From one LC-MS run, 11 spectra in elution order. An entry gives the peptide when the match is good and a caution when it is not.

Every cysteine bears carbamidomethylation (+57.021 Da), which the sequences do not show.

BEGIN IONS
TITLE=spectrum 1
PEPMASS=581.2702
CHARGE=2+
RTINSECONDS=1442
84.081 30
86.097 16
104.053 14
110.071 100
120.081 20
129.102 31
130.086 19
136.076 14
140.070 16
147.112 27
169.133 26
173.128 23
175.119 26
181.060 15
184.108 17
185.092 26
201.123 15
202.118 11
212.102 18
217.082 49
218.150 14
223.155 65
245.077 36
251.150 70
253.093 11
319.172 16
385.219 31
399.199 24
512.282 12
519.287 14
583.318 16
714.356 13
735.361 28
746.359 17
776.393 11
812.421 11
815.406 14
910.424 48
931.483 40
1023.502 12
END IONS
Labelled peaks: 147.112: y1; 399.199: y3; 512.282: y4; 583.318: y5; 714.356: y6; 815.406: y7; 245.077: b2; 129.102: y1-H2O; 130.086: y1-NH3; 217.082: a2; 84.081: imm. K-NH3; 86.097: imm. L/I; 104.053: imm. M; 110.071: imm. H
Suggested sequence: DETTMALHDK via the M+1 peak
Certainty: highly likely
Could also be: none found
Bonds covered: 7 of 9

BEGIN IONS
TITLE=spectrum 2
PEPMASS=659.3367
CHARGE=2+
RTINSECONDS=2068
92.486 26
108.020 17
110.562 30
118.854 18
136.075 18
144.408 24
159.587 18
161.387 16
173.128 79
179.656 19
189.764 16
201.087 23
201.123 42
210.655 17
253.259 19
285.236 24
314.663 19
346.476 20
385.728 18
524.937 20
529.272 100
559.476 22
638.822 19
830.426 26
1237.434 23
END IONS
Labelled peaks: 529.272: y4; 830.426: y7; 201.123: b2; 173.128: a2
Suggested sequence: SIAESSTIPQER
Certainty: highly likely
Could also be: none found
Bonds covered: 3 of 11; Source protein: COMM domain-containing protein 5 (commd5, A0A671Y4J2)

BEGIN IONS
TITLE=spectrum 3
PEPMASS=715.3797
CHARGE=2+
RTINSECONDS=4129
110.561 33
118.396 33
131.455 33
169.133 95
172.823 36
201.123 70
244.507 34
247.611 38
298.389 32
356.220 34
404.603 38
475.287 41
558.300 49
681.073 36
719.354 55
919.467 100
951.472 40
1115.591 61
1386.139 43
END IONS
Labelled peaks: 475.287: y4; 719.354: y6; 919.467: y8; 1115.591: y10; 558.300: y10²⁺; 201.123: b2
Suggested sequence: ISNPVSLEDSQLK
Certainty: highly likely
Could also be: none found
Bonds covered: 5 of 12

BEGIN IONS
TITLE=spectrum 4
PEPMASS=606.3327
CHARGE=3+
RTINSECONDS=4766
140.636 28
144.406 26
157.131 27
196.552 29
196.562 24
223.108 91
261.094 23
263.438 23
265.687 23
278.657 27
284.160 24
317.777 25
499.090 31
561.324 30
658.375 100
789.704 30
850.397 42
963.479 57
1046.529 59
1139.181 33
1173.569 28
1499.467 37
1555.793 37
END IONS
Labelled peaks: 561.324: y5; 658.375: y6; 1046.529: b10; 284.160: int. PSV
Suggested sequence: FSARPSSLEAIPSVVEK
Certainty: about even
Could also be: none found

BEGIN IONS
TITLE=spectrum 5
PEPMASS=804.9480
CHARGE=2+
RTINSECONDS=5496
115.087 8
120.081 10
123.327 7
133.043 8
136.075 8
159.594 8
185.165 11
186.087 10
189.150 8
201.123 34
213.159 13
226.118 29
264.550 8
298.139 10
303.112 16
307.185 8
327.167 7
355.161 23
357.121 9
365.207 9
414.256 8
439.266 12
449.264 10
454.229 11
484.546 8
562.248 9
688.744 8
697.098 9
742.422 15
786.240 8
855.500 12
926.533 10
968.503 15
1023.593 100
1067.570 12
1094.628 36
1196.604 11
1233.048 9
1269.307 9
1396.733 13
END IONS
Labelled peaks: 742.422: y8; 855.500: y9; 926.533: y10; 1023.593: y11; 1094.628: y12; 1396.733: y15; 213.159: b2; 439.266: y4-NH3; 185.165: a2; 303.112: int. GNM; 327.167: int. AASP
Suggested sequence: VIGNMAPALGAASPALR
Certainty: highly likely
Could also be: none found
Bonds covered: 6 of 16

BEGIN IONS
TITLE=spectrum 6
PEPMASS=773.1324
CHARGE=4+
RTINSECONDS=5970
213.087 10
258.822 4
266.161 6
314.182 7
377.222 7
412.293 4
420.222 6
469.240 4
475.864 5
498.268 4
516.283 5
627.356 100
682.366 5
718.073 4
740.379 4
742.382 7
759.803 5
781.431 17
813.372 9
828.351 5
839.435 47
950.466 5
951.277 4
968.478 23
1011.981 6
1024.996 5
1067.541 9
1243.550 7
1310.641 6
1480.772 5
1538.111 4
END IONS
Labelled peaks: 627.356: y5; 314.182: y5²⁺; 742.382: y6; 839.435: y7; 420.222: y7²⁺; 968.478: y8; 1067.541: y9; 1310.641: y11; 266.161: b2; 682.366: b6; 781.431: b7; 740.379: b14²⁺; 1011.981: b18²⁺; 950.466: y8-H2O; 213.087: int. PD; 469.240: int. PSGNL; 516.283: int. PFTAV
Suggested sequence: HKPFTAVPSGNLTENWNEVEPDPNQLR
Certainty: highly likely
Could also be: none found
Bonds covered: 10 of 26; Source protein: Homogentisate 1,2-dioxygenase (HGD, A0A671WHY1)

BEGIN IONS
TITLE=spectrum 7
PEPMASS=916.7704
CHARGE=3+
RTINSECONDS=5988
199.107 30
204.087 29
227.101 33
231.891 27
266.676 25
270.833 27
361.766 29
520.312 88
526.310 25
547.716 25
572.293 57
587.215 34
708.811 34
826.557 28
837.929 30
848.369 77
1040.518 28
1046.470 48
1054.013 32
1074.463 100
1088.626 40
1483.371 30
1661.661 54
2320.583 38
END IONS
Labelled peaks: 520.312: y4; 1088.626: y10; 837.929: y16²⁺; 848.369: b7; 1074.463: b9; 1046.470: a9; 587.215: int. PEMGGD
Suggested sequence: YCRPEAAPEPEMGGDPTGTIVPYLK
Certainty: about even
Could also be: none found

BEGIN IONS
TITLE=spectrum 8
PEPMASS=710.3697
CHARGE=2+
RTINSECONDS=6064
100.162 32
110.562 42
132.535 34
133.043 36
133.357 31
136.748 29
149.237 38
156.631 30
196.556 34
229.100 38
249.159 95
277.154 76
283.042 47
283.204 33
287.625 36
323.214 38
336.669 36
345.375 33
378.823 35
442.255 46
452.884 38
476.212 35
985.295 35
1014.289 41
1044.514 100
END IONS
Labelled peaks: 476.212: y4; 1044.514: y9; 277.154: b2; 249.159: a2
Suggested sequence: YIVPMIQVDGER
Certainty: highly likely
Could also be: none found
Bonds covered: 3 of 11; Source protein: alcohol dehydrogenase (NADP(+)) (AKR1A1, A0A671UXD9)

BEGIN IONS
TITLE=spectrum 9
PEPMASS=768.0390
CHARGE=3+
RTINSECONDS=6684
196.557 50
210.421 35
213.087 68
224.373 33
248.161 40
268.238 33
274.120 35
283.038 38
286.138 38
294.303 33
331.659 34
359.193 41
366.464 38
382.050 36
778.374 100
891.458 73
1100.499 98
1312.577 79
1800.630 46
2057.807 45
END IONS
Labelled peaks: 248.161: y2; 778.374: y6; 891.458: y7; 286.138: b3; 1100.499: b9; 1312.577: b11; 359.193: y3-H2O; 213.087: int. DP; 274.120: int. LC
Suggested sequence: GLDWVREEDPDVLCLQETK
Certainty: highly likely
Could also be: none found
Bonds covered: 6 of 18; Source protein: DNA-(apurinic or apyrimidinic site) endonuclease (APEX1, A0A671VI81)

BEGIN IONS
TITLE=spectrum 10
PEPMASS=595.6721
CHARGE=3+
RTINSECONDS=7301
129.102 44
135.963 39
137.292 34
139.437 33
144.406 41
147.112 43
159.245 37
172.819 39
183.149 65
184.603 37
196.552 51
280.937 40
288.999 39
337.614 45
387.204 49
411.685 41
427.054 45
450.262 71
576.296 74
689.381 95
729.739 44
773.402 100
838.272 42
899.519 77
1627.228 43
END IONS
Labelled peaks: 147.112: y1; 576.296: y5; 689.381: y6; 899.519: y8; 450.262: y8²⁺; 773.402: b8; 387.204: b8²⁺; 129.102: y1-H2O
Suggested sequence: TGGLGHIHIPLLSDLNK
Certainty: highly likely
Could also be: none found
Bonds covered: 5 of 16; Source protein: Thioredoxin-dependent peroxide reductase, mitochondrial (PRDX3, A0A671XM95)

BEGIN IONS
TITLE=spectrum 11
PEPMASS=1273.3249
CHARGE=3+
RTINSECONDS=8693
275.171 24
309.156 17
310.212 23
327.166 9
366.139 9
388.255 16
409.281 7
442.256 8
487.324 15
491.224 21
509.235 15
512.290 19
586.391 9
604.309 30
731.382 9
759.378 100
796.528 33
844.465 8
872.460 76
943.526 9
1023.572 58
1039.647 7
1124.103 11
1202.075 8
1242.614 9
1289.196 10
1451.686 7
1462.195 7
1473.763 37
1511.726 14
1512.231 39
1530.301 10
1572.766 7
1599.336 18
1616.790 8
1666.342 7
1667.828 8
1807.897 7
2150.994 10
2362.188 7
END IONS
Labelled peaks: 275.171: y3; 388.255: y4; 487.324: y5; 586.391: y6; 796.528: y8; 1039.647: y11; 943.526: y18²⁺; 1124.103: y21²⁺; 1473.763: y28²⁺; 1530.301: y29²⁺; 509.235: b5; 759.378: b7; 872.460: b8; 1242.614: b12; 1462.195: b27²⁺; 1511.726: b28²⁺; 1616.790: b30²⁺; 1666.342: b31²⁺; 491.224: b5-H2O; 604.309: b6-H2O; 731.382: a7; 844.465: a8; 309.156: int. PQT-H2O; 310.212: int. VPL; 327.166: int. PQT; 409.281: int. VPLV; 1512.231: b28²⁺ isotope
Suggested sequence: (-17.03)-QAPQTIHLPTGDTLDVFDAAERYQQSGVPLVVLAGK
Certainty: highly likely
Could also be: none found
Bonds covered: 13 of 35; Source protein: Cytoplasmic aconitate hydratase (ACO1, A0A671UBX0)

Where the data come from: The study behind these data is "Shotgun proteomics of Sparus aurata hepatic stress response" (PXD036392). Biological source: Sparus aurata. Label-free shotgun proteomics of gilthead seabream liver to characterise the hepatic stress response. Three separate trials (overcrowding, repeated net handling with air exposure, and hypoxia) each compared a control group with a challenged group in triplicate tanks, with two fish sampled per tank. Conditions of this sample: material: liver; trial: net handling; time: 45 days. Digestion enzyme: trypsin. Data acquired on Q Exactive.